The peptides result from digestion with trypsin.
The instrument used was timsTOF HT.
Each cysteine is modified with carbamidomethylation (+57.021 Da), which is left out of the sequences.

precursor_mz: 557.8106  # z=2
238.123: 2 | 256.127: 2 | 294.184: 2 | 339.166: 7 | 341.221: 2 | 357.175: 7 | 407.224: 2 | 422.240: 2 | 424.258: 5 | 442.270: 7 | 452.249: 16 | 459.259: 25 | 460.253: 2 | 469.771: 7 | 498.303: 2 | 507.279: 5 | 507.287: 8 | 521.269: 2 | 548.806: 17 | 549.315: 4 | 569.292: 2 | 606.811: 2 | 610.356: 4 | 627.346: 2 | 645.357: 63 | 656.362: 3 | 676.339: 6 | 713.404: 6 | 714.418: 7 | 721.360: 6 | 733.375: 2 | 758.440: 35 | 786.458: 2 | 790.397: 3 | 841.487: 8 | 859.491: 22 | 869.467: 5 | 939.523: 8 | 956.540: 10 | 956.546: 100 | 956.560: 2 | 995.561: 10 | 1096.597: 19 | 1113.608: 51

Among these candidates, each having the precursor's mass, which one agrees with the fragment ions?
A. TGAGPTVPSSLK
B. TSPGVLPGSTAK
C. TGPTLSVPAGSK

The answer is C. Matched b and y ions per candidate: 2 for A, 1 for B and 9 for C.

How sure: near certain
Peaks accounted for: 645.36: y7, 758.44: y8, 459.26: y5, 859.49: y9, 548.81: precursor-H2O^2, 452.25: b5-H2O, 956.54: y10, 995.56: y11-H2O, 507.29: y11^2, 841.49: y9-H2O, 939.52: y10-NH3, 339.17: b4-H2O, 357.18: b4, 469.77: y10-H2O^2, 656.36: b7, 256.13: b3, 238.12: b3-H2O, 627.35: y7-H2O